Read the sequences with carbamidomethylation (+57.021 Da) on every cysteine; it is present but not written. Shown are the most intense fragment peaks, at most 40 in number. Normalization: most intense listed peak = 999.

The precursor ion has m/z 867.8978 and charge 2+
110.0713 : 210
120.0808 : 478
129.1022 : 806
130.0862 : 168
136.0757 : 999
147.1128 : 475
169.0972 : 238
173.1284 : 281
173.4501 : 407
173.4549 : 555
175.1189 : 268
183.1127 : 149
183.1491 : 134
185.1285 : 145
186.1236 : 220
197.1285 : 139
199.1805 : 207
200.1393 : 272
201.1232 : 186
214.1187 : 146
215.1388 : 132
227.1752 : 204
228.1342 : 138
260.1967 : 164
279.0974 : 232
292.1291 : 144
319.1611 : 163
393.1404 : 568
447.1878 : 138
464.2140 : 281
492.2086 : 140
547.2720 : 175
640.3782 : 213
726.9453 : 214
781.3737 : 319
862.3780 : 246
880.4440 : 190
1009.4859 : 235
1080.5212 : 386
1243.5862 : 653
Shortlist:
1. YDNVYAEVSFDIDGK - firm
PTMs: none | Molecular formula: C78H111N17O28 | Theoretical neutral mass: 1733.7784 Da | Precursor error: +1.5 ppm | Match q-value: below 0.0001
Marked peaks: 147.1128: y1, 319.1611: y3, 547.2720: y5, 781.3737: y7, 880.4440: y8, 1009.4859: y9, 1080.5212: y10, 1243.5862: y11, 279.0974: b2, 393.1404: b3, 492.2086: b4, 129.1022: y1-H2O, 130.0862: y1-NH3, 186.1236: y2-H2O, 464.2140: a4, 214.1187: int(NV), 120.0808: Imm-F, 136.0757: Imm-Y

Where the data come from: The study covers Sulfurospirillum multivorans and Sulfurospirillum cavolei NBRC 109482. Cleaved with trypsin. The spectra come from Orbitrap Fusion, and fragmentation was by HCD.